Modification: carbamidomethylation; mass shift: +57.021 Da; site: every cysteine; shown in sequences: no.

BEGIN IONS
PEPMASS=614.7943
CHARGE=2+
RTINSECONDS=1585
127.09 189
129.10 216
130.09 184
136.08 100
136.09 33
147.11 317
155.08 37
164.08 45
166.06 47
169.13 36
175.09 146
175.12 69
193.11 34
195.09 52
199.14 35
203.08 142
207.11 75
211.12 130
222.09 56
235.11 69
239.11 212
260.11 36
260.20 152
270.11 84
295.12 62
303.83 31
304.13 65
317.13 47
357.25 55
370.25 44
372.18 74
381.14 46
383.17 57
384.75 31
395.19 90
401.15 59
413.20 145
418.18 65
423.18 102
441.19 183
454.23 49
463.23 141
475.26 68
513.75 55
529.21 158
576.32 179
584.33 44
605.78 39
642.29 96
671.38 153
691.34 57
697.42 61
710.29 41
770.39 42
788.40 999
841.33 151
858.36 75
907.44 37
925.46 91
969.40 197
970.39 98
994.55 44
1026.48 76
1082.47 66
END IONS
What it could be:
1) AMTHPDGMQIK (confidence 99%)
Modifications: none | Theoretical neutral mass: 1227.5740 Da | Precursor error: +0.0 ppm | Matched intensity: 70% | Bonds covered: 9 of 10 | Taxon: Escherichia coli | Observed mass: 1227.574 Da | Peptide ends: one end was not made by the enzyme | Order not fixed by the main ion series: A1-M2
Fragment annotation: y1 = 147.11; y2 = 260.20; y5 = 576.32; y6 = 691.34; y7 = 788.40; y8 = 925.46; y8^2+ = 463.23; y9 = 1026.48; y9^2+ = 513.75; b2 = 203.08; b3 = 304.13; b4 = 441.19; b7 = 710.29; b8 = 841.33; b9 = 969.40; b10 = 1082.47; y1-H2O = 129.10; y1-NH3 = 130.09; y7-H2O = 770.39; y8-H2O = 907.44; y8-H2O^2+ = 454.23; b4-H2O = 423.18; a2 = 175.09; a4 = 413.20; parent-H2O^2+ = 605.78; internal TH-CO = 211.12; internal TH = 239.11; internal MQ = 260.11; internal PDG = 270.11; internal GMQ = 317.13; internal PDGM = 401.15; internal PDGMQ = 529.21; internal PDGMQI = 642.29

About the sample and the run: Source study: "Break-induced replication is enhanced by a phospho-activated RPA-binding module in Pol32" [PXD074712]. The study covers Escherichia coli and Saccharomyces cerevisiae. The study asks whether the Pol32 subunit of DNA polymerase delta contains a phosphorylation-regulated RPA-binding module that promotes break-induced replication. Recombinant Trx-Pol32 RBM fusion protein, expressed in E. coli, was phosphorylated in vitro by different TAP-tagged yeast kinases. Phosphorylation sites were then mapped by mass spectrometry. Trx-Pol32 RBM kinase reactions were reduced with TCEP, alkylated with iodoacetamide, desalted, digested with trypsin, cleaned up on C18, with optional TiO2 phosphopeptide enrichment. nanoLC on PepMap Neo C18, Orbitrap Exploris 480 with FAIMS, DDA HCD. Sample details: material: recombinant Trx-Pol32 RBM (aa 248-264) fusion protein expressed in E. coli; treatment: in vitro kinase reaction with TAP-tagged Cka2. The peptides come from proteins digested with trypsin. MS2 spectra: HCD, acquired on Orbitrap Exploris 480.